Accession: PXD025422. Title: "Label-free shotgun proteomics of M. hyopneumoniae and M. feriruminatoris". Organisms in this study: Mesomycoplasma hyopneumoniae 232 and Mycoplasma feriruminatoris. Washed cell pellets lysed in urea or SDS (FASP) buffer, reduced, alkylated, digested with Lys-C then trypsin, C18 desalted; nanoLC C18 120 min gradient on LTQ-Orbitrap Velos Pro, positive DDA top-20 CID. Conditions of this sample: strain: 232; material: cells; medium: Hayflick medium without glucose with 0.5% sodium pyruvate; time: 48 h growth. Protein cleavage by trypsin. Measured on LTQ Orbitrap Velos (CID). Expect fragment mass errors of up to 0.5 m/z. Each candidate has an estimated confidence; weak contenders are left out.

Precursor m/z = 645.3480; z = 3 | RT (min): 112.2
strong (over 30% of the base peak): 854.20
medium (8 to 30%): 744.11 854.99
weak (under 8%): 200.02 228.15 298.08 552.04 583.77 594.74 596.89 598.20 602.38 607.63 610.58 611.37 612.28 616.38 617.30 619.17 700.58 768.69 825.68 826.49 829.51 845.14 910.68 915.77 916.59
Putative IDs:
- NLGYSVFSVLSDLYTKK	90%
Mods: none
Explained intensity: 68%
Bond coverage: 5 of 16
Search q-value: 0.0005
Order taken from the database: V6-K17
Labelled peaks:
| m/z | ion |
|---|---|
| 700.58 | y12++ |
| 744.11 | y13++ |
| 825.68 | y14++ |
| 854.20 | y15++ |
| 910.68 | y16++ |
| 607.63 | y16+++ |
| 200.02 | a2 |